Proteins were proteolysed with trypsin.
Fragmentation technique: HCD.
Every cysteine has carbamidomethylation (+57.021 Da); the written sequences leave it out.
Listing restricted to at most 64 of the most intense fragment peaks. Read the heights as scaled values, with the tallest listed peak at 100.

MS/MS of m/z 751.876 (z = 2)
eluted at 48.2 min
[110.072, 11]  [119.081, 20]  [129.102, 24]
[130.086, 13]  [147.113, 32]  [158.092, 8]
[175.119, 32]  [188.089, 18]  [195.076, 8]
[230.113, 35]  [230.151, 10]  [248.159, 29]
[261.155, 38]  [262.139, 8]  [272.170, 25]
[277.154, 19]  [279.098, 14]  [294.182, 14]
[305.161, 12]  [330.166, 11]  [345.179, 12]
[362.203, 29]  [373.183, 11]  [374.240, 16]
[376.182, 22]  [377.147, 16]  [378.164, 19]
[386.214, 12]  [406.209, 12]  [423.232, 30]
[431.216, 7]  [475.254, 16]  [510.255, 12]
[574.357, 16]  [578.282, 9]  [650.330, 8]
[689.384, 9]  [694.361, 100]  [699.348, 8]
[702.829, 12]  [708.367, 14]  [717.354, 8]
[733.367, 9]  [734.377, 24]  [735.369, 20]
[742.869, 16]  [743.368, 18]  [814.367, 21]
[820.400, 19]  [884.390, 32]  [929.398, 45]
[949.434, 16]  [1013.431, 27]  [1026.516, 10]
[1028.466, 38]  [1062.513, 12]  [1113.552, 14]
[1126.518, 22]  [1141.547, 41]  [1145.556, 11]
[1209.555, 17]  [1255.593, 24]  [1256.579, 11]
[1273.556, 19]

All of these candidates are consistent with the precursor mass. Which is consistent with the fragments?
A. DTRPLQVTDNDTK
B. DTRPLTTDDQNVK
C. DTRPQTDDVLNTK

The answer is DTRPQTDDVLNTK, option C. Tally of matched b and y ions: 6 for A, 3 for B and 13 for C.

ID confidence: confident
Identified fragments: 147.113 [y1] | 248.159 [y2] | 362.203 [y3] | 574.357 [y5] | 689.384 [y6] | 694.361 [y12^2] | 373.183 [b3] | 699.348 [b6] | 814.367 [b7] | 929.398 [b8] | 1028.466 [b9] | 1141.547 [b10] | 1255.593 [b11] | 129.102 [y1-18] | 130.086 [y1-17] | 230.151 [y2-18] | 345.179 [y3-17] | 1113.552 [y10-17] | 742.869 [p-18^2] | 743.368 [p-17^2]